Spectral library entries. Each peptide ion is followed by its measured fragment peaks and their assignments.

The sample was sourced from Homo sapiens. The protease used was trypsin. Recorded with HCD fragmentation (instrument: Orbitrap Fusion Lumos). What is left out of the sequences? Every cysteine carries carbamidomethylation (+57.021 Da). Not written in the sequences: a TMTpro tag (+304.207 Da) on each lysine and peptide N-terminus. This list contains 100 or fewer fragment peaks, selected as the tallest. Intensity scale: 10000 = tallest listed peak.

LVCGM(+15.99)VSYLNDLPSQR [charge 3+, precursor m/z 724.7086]
```text
(136.08 3188) <immonium Y>
(175.12 1168) <y1>
(187.11 407) <int. VS>
(205.06 538) <int. GM(+15.99)>
(219.12 365)
(223.11 923) <int. SY-CO>
(228.13 388) <int. LN>
(230.08 358) <int. ND>
(230.17 412)
(249.16 768) <int. YL-CO>
(251.10 747) <int. SY>
(259.19 319)
(277.15 276) <int. YL>
(286.15 254) <y2-NH3>
(293.70 1572)
(303.18 286) <y2>
(305.21 594) <intact tag>
(316.13 406)
(322.21 3987)
(332.16 294)
(339.20 390)
(343.16 1081) <int. LND>
(365.09 751) <int. CGM(+15.99)>
(367.71 2496)
(373.15 351)
(390.21 640) <y3>
(390.30 638) <a1>
(404.28 338)
(418.30 3354) <b1>
(441.23 4785)
(444.77 1462)
(451.32 2605)
(468.28 832)
(469.25 334) <y4-H2O>
(470.24 1993) <y4-NH3>
(476.77 634)
(487.26 9941) <y4>
(490.76 555)
(493.28 2051)
(502.28 1348)
(506.22 287) <int. YLND>
(517.37 4692) <b2>
(522.36 341)
(525.28 2290)
(533.18 307)
(534.28 1295)
(537.30 347)
(551.35 277)
(560.81 257)
(564.40 1143)
(574.81 288)
(580.36 267)
(583.32 341) <y5-NH3>
(586.39 485)
(590.30 343)
(592.81 366)
(593.26 334)
(598.28 255)
(598.78 357)
(600.35 7661) <y5>
(643.41 342)
(649.40 300) <a3>
(651.40 428)
(660.40 323)
(677.40 2698) <b3>
(703.39 450)
(715.37 2651) <y6>
(733.42 305)
(734.42 10000) <b4>
(747.46 783)
(750.47 427)
(789.46 751)
(812.39 643) <y7-NH3>
(817.46 1412) <b5-CH4SO>
(829.42 7246) <y7>
(840.38 316)
(854.46 267)
(874.50 315)
(881.45 6475) <b5>
(910.52 840)
(916.52 543) <b6-CH4SO>
(925.48 516) <y8-NH3>
(942.50 5791) <y8>
(952.53 309) <a6>
(953.47 371)
(980.52 1804) <b6>
(985.55 408)
(1003.55 482) <b7-CH4SO>
(1017.51 461)
(1049.54 1919) <b7-H2O>
(1067.55 1672) <b7>
(1088.54 427) <y9-NH3>
(1105.56 4185) <y9>
(1148.61 294)
(1174.58 424) <y10-H2O>
(1175.57 692) <y10-NH3>
(1192.59 4846) <y10>
(1212.61 427) <b8-H2O>
(1230.62 546) <b8>
(1291.66 1016) <y11>
```
How sure: confident, 99%

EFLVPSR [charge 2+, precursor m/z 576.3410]
```text
(110.06 119)
(110.17 136)
(110.50 131)
(110.62 123)
(110.73 222)
(110.84 211)
(112.09 165) <immonium R-NH3>
(136.08 483)
(144.08 243)
(144.09 164)
(158.09 189) <y1-NH3>
(175.09 455)
(175.12 1885) <y1>
(178.24 122)
(185.09 284)
(202.12 179)
(216.10 222)
(226.12 303)
(230.17 936)
(232.18 214)
(233.18 236)
(245.12 406) <y2-NH3>
(274.69 138)
(299.17 269)
(305.21 561) <intact tag>
(324.17 201)
(342.18 2772) <y3-NH3>
(359.20 1842) <y3>
(376.29 195)
(388.29 266)
(404.28 454)
(406.26 474) <a1>
(418.30 148)
(433.27 289)
(434.26 1447) <b1>
(441.25 193) <y4-NH3>
(451.32 1701)
(458.27 473) <y4>
(463.28 261)
(471.74 222)
(475.32 1289)
(493.29 146)
(498.30 260)
(504.31 204)
(519.35 244)
(521.29 279)
(522.36 757)
(532.34 395)
(532.38 155)
(548.37 1160)
(553.33 248) <a2>
(555.33 189)
(558.36 266)
(561.34 204)
(562.35 189)
(567.34 1704) <precursor-H2O++>
(571.36 391) <y5>
(579.38 434)
(580.34 136)
(581.32 1485) <b2>
(593.39 197)
(633.35 913)
(637.36 126)
(637.42 119)
(638.36 176)
(659.39 204)
(666.41 387) <a3>
(694.41 3640) <b3>
(709.42 256)
(718.42 2454) <y6>
(746.44 395)
(765.48 540) <a4>
(778.43 287)
(781.45 244)
(793.48 4748) <b4>
(795.43 165)
(808.49 159)
(817.47 308)
(847.47 329)
(853.45 207)
(904.49 203)
(919.50 343)
(922.51 1192)
(945.53 283)
(973.52 386)
(974.51 413)
(976.52 368)
(977.56 429) <b6>
(978.53 362)
(979.53 797)
(990.54 4620)
(991.54 6392)
(994.55 5870)
(996.55 10000)
(1018.53 173)
(1019.53 312)
(1020.54 448)
(1021.54 583)
(1022.54 613)
(1024.55 606)
```
How sure: confident, 98%

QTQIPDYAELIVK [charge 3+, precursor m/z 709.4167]
```text
(120.08 206)
(136.08 665) <immonium Y>
(185.09 119) <int. PD-CO>
(199.18 155)
(201.09 336) <int. AE>
(213.09 1085) <int. PD>
(215.14 140) <int. EL-CO>
(230.11 170) <int. TQ>
(230.17 343)
(235.11 243) <int. YA>
(243.13 181) <int. EL>
(258.66 103)
(267.17 139)
(305.21 414) <intact tag>
(314.17 125) <int. AEL>
(322.69 289)
(331.69 263)
(348.15 777)
(364.15 299) <int. YAE>
(376.15 1573) <int. PDY>
(388.23 562)
(388.29 260)
(401.18 162)
(403.74 107)
(418.30 161)
(419.19 266)
(433.27 583) <b1>
(447.19 1170) <int. PDYA>
(450.32 277)
(451.32 4126) <y1>
(508.34 422)
(534.32 265) <b2>
(546.36 233)
(548.23 415)
(549.38 371)
(550.36 110)
(550.39 6011) <y2>
(551.35 212)
(558.22 195)
(561.81 248)
(575.81 711)
(576.23 2284) <int. PDYAE>
(611.32 651)
(621.43 209)
(634.38 124) <a3>
(644.37 143) <b3-H2O>
(652.40 169)
(661.32 160)
(661.38 170)
(662.38 2854) <b3>
(662.47 138)
(663.47 2469) <y3>
(675.85 126)
(689.31 487) <int. PDYAEL>
(747.47 663) <a4>
(753.44 155)
(762.39 113)
(774.46 530)
(775.46 10000) <b4>
(776.56 810) <y4>
(777.45 128)
(824.48 116)
(845.45 102)
(905.60 329) <y5>
(953.53 103)
(976.64 129) <y6>
(985.52 119)
(986.53 196)
(987.54 1384) <b6>
(1068.55 124)
(1150.60 435) <b7>
(1221.64 298) <b8>
(1350.68 903) <b9>
(1463.77 187) <b10>
```
How sure: confident, 99%